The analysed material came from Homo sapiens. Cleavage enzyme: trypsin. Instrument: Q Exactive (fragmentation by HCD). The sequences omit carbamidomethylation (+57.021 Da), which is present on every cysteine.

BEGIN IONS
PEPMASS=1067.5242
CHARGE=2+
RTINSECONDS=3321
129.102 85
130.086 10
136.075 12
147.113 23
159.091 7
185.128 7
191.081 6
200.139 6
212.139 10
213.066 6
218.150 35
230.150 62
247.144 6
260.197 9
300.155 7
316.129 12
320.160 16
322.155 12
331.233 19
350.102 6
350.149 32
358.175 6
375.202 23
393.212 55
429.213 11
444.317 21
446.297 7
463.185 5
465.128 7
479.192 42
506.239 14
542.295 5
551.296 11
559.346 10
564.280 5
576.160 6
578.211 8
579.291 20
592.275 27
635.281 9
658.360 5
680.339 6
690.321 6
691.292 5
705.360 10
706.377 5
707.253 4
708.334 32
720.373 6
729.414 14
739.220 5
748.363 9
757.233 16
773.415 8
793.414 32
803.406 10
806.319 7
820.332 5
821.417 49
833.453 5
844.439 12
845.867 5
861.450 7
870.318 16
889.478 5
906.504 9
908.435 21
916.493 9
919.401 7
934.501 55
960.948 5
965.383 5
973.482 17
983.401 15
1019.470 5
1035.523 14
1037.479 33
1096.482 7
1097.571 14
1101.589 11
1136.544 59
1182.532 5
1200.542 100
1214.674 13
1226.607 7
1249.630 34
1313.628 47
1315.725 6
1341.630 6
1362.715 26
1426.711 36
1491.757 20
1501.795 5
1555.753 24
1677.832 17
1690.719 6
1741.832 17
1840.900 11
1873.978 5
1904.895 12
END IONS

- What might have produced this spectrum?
  TKYWELIYEDSM[Oxidation]DLIAK - secure

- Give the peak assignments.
  - y1-H2O, 129.10
- y1-NH3, 130.09
- imm(Y), 136.08
- y1, 147.11
- imm(W), 159.09
- int IA, 185.13
- y2-H2O, 200.14
- b2-H2O, 212.14
- y2, 218.15
- b2, 230.15
- int WE, 316.13
- int YW-CO, 322.16
- y3, 331.23
- int DSM[Oxidation], 350.10
- int YW, 350.15
- b3-H2O, 375.20
- b3, 393.21
- int WEL, 429.21
- y4, 444.32
- int SM[Oxidation]DL, 463.19
- int DSM[Oxidation]D, 465.13
- int YWE, 479.19
- int WELI, 542.30
- a4, 551.30
- y5, 559.35
- b4, 579.29
- int YWEL, 592.28
- a5, 680.34
- b5-H2O, 690.32
- y6, 706.38
- b5, 708.33
- y7-CH4SO, 729.41
- y7, 793.41
- b6-H2O, 803.41
- b6, 821.42
- y8-CH4SO, 844.44
- b13²⁺, 845.87
- a7, 906.50
- y8, 908.44
- b7-H2O, 916.49
- b7, 934.50
- y9-CH4SO, 973.48
- y9-H2O, 1019.47
- prec-CH4SO²⁺, 1035.52
- y9, 1037.48
- b8, 1097.57
- y10-CH4SO, 1136.54
- y10-H2O, 1182.53
- y10, 1200.54
- b9, 1226.61
- y11-CH4SO, 1249.63
- y11, 1313.63
- b10, 1341.63
- y12-CH4SO, 1362.72
- y12, 1426.71
- y13-CH4SO, 1491.76
- y13, 1555.75
- y14-CH4SO, 1677.83
- b13, 1690.72
- y14, 1741.83
- y15-CH4SO, 1840.90
- y15, 1904.90

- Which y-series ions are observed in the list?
  y1, y2, y3, y4, y5, y6, y7, y8, y9, y10, y11, y12, y13, y14 and y15.